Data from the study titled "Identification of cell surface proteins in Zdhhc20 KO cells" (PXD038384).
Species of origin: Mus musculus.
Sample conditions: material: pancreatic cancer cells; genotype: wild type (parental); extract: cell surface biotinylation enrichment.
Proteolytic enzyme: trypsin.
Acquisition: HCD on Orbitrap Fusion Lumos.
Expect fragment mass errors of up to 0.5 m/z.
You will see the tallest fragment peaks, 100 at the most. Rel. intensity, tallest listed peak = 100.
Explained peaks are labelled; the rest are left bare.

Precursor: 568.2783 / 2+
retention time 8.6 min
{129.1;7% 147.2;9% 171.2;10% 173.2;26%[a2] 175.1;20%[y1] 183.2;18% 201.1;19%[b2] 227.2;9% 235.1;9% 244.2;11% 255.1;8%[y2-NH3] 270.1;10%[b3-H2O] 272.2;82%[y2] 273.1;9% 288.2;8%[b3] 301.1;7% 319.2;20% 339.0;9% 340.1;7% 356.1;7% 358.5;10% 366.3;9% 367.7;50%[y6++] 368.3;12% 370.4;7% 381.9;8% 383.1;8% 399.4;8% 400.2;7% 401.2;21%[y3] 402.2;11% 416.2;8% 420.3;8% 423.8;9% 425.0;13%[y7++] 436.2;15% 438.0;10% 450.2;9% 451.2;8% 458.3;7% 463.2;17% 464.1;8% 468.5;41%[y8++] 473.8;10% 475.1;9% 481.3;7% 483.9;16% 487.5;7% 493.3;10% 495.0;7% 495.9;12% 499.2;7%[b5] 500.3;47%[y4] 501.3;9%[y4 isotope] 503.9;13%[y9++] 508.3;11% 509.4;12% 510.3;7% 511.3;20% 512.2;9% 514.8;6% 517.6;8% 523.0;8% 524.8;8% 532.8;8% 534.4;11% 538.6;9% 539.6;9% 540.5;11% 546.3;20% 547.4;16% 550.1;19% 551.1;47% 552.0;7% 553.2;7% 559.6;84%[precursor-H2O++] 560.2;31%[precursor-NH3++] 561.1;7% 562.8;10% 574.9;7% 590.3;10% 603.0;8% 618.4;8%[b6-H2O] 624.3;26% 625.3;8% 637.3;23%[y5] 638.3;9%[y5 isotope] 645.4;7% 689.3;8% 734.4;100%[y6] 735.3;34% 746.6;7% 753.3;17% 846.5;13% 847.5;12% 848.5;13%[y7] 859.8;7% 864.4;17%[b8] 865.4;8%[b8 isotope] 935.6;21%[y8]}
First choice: EASNPHVEPR [0.99]
Theoretical neutral mass: 1134.5418 Da | Backbone bonds with an ion: 9 of 9 | Observed mass: 1134.542 Da | Cleavage: one end was not made by the enzyme